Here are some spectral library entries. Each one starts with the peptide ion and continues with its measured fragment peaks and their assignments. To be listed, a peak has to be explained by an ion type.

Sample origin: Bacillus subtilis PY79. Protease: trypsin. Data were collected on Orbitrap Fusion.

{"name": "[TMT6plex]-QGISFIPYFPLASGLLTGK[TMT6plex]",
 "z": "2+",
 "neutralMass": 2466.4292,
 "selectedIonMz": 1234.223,
 "peaks": [[120.081, 4, "immonium F"], [183.150, 5, "IP-28 internal"], [211.145, 6, "IP internal"], [230.171, 48, "intact tag"], [233.129, 10, "PY-28 internal"], [261.124, 14, "PY internal"], [282.183, 5, "PLA internal"], [329.184, 2, "LASG internal"], [330.235, 15, "a1"], [358.231, 32, "b1"], [369.215, 2, "PLAS internal"], [376.278, 14, "y1"], [387.257, 2, "a2"], [408.193, 9, "PYF internal"], [415.252, 47, "b2"], [426.237, 3, "PLASG internal"], [433.299, 28, "y2"], [500.342, 33, "a3"], [528.337, 47, "b3"], [534.347, 30, "y3"], [539.322, 7, "PLASGL internal"], [587.374, 10, "a4"], [597.358, 23, "b4-18"], [615.369, 96, "b4"], [618.332, 3, "PYFPL internal"], [647.431, 22, "y4"], [689.368, 2, "PYFPLA internal"], [734.443, 70, "a5"], [744.428, 40, "b5-18"], [760.516, 7, "y5"], [762.438, 100, "b5"], [817.537, 16, "y6"], [847.527, 27, "a6"], [875.522, 63, "b6"], [886.561, 3, "y7-18"], [904.569, 21, "y7"], [975.607, 13, "y8"], [1088.692, 4, "y9"], [1135.642, 8, "b8"], [1167.733, 3, "y10-18"], [1185.744, 33, "y10"], [1282.701, 6, "b9"], [1332.816, 7, "y11"], [1592.928, 9, "y13"]]}
Probability correct: 0.99

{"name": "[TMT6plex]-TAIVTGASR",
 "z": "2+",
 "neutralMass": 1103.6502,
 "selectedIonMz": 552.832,
 "peaks": [[112.087, 5, "immonium R-17"], [158.093, 13, "y1-17"], [175.119, 34, "y1"], [230.171, 100, "intact tag"], [245.126, 19, "y2-17"], [303.224, 18, "a1"], [316.163, 6, "y3-17"], [331.219, 22, "b1"], [373.184, 4, "y4-17"], [374.262, 4, "a2"], [390.213, 5, "y4"], [402.257, 31, "b2"], [487.346, 10, "a3"], [491.259, 10, "y5"], [515.342, 45, "b3"], [590.328, 10, "y6"], [614.411, 26, "b4"], [703.415, 5, "y7"], [715.459, 10, "b5"], [772.483, 13, "b6"], [774.454, 13, "y8"], [843.516, 5, "b7"]]}
Probability correct: 0.99

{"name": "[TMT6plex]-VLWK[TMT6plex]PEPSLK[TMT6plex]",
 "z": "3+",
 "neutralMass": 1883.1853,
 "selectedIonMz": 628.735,
 "peaks": [[159.092, 7, "immonium W"], [230.171, 100, "intact tag"], [301.245, 18, "a1"], [329.240, 30, "b1"], [376.277, 34, "y1"], [442.324, 31, "b2"], [489.362, 8, "y2"], [576.394, 8, "y3"], [600.409, 6, "a3"], [657.433, 6, "LWK[TMT6plex] internal"], [673.447, 71, "y4"], [784.480, 7, "y5-18"], [802.489, 5, "y5"], [881.532, 4, "y6-18"], [899.543, 70, "y6"], [957.667, 19, "a4"], [985.663, 38, "b4"], [1183.762, 16, "a6"], [1211.754, 31, "b6"], [1395.844, 6, "b8"], [1442.888, 11, "y8"], [1555.967, 16, "y9"]]}
Probability correct: 0.99

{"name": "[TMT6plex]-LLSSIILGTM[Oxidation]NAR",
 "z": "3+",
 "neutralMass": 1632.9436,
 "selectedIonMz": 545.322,
 "peaks": [[175.119, 12, "y1"], [230.171, 39, "intact tag"], [315.260, 6, "a1"], [343.173, 4, "y3-17"], [343.255, 21, "b1"], [360.199, 6, "y3"], [443.238, 4, "y4-64"], [456.340, 16, "b2"], [507.237, 4, "y4"], [525.362, 7, "b3-18"], [543.373, 22, "b3"], [601.308, 70, "y6-64"], [602.410, 10, "a4"], [608.284, 5, "y5"], [612.394, 46, "b4-18"], [630.405, 100, "b4"], [647.295, 11, "y6-18"], [665.306, 36, "y6"], [714.392, 44, "y7-64"], [715.494, 21, "a5"], [725.479, 28, "b5-18"], [743.490, 71, "b5"], [778.391, 16, "y7"], [827.478, 12, "y8-64"], [856.574, 24, "b6"]]}
Probability correct: 0.99

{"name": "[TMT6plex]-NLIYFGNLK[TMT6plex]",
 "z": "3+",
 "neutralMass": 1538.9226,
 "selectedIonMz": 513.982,
 "peaks": [[120.081, 49, "immonium F"], [136.076, 37, "immonium Y"], [172.072, 2, "GN internal"], [205.098, 3, "FG internal"], [230.171, 31, "intact tag"], [283.145, 7, "YF-28 internal"], [311.141, 2, "YF internal"], [316.220, 2, "a1"], [319.142, 2, "FGN internal"], [344.215, 27, "b1"], [359.251, 2, "y1-17"], [376.277, 68, "y1"], [429.304, 21, "a2"], [457.299, 88, "b2"], [489.362, 24, "y2"], [542.388, 11, "a3"], [570.384, 100, "b3"], [586.379, 5, "y3-17"], [603.405, 14, "y3"], [643.400, 24, "y4-17"], [660.427, 32, "y4"], [705.453, 8, "a4"], [733.448, 52, "b4"], [790.469, 9, "y5-17"], [807.496, 10, "y5"], [852.519, 2, "a5"], [880.516, 6, "b5"], [937.537, 8, "b6"], [953.532, 4, "y6-17"], [970.559, 2, "y6"], [1051.580, 4, "b7"]]}
Probability correct: 0.99